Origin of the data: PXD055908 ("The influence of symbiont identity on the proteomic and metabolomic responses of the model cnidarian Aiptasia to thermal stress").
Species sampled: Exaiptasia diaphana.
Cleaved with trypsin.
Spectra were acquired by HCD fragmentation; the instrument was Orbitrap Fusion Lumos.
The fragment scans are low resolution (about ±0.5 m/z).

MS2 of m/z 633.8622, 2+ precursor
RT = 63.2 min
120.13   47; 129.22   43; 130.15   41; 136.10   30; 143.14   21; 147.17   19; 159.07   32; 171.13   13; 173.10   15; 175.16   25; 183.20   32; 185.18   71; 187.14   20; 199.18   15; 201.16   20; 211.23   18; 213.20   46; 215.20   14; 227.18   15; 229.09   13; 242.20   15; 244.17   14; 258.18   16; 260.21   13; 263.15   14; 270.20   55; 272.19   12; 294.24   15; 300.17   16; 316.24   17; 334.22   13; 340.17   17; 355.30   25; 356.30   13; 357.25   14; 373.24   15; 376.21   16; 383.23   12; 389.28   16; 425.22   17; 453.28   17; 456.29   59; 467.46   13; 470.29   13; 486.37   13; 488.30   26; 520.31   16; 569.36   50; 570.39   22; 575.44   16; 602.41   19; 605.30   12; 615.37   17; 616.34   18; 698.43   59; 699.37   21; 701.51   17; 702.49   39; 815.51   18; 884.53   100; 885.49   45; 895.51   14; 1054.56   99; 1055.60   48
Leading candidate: VLGLWELPSPR
Certainty: near certain, 99%
PTMs: none
Elemental formula: C60H95N15O15
Theoretical neutral mass: 1265.7132 Da
Bond coverage: 8 of 10
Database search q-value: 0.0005
Source protein: Thyroglobulin type-1 domain-containing protein (A0A913YJY1)
Stretches of unproven order: V1-L2, P8-S9
Ions assigned: imm(W) = 159.07, y1 = 175.16, a2 = 185.18, b2 = 213.20, a3 = 242.20, b3 = 270.20, y2 = 272.19, a4 = 355.30, b4 = 383.23, y4 = 456.29, y5 = 569.36, y5 13C = 570.39, y6 = 698.43, y6 13C = 699.37, y7 = 884.53, y7 13C = 885.49, y9 = 1054.56, y9 13C = 1055.60